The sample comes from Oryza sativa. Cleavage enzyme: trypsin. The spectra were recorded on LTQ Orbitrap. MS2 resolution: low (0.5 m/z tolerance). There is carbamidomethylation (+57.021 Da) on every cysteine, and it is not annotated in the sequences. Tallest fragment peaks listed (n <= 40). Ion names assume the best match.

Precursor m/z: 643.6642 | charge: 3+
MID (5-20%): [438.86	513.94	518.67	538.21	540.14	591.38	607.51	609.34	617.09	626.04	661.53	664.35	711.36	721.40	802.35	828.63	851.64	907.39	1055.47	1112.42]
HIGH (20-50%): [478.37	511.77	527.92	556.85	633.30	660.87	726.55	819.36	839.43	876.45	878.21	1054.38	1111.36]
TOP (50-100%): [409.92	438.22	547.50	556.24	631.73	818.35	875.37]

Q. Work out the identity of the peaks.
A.
- y4, 478.37
- y6 +GE, 664.35
- y7 +G, 721.40
- y8 +P, 818.35
- y8++, 409.92
- y9 +G, 875.37
- y9++, 438.22
- y10++ +F, 511.77
- y11++ +G, 540.14
- y14++ +PGS, 660.87
- y15++ +T, 711.36
- b6, 609.34
- b10, 907.39
- b11 +F, 1054.38
- b11++, 527.92
- b12 +G, 1111.36
- b12++, 556.24
- b14++ +PG, 633.30
- b16++ +GE, 726.55
- b18++ +GF, 828.63
- b19++ +V, 878.21
- y17-H2O++, 802.35
- b6-H2O, 591.38
- b11-H2O++, 518.67
- b12-H2O++, 547.50
- y8 isotope, 819.36
- y9 isotope, 876.45
- b11 isotope, 1055.47
- b12 isotope, 1112.42

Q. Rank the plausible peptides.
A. AHVVTTPGSGFGPGGEGFVR
Match confidence: 99%

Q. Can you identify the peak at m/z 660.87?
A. The ion at m/z 660.87 is y14++, corresponding to the last 14 residues (PGSGFGPGGEGFVR), charge 2+.

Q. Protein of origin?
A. Probable LL-diaminopimelate aminotransferase, chloroplastic (AGD2, Q10MQ2), residues 423 to 442.